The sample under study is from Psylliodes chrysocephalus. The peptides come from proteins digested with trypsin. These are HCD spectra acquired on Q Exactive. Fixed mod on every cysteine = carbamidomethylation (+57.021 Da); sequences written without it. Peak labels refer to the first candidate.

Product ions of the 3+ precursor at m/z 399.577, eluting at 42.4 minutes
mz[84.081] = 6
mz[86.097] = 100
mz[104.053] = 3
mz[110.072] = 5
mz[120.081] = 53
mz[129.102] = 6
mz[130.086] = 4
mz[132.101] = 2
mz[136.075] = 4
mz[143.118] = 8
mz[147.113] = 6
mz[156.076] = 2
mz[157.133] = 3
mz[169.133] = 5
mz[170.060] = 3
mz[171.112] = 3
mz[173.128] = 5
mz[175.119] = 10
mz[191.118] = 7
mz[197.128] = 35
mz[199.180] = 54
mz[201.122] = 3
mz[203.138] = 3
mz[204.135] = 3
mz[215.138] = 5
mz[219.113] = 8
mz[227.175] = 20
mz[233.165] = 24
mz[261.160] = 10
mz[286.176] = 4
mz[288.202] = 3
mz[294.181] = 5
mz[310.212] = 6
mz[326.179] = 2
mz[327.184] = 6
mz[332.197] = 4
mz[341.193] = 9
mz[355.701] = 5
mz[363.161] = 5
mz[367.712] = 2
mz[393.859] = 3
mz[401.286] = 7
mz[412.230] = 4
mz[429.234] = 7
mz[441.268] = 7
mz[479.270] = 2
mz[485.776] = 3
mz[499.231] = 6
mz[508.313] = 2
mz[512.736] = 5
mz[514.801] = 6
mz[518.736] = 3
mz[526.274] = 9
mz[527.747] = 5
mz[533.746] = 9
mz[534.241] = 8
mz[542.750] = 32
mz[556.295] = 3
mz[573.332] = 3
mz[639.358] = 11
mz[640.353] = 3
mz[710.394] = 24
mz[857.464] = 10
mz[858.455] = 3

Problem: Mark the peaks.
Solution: 147.113 [y1], 204.135 [y2], 341.193 [y3], 412.230 [y4], 526.274 [y5], 639.358 [y6], 710.394 [y7], 355.701 [y7++], 857.464 [y8], 429.234 [y8++], 485.776 [y9++], 227.175 [b2], 129.102 [y1-H2O], 130.086 [y1-NH3], 199.180 [a2], 191.118 [int FA-CO], 219.113 [int FA], 233.165 [int LF-CO], 261.160 [int LF], 332.197 [int LFA], 84.081 [Imm-K-NH3], 86.097 [Imm-L/I], 110.072 [Imm-H], 120.081 [Imm-F]

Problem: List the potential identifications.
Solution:
#1 LLLFALNAHGK, 99%

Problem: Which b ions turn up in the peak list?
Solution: b2.

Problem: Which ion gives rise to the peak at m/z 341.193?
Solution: Ion y3 is the peak at m/z 341.193: the last 3 residues (HGK), charge 1+.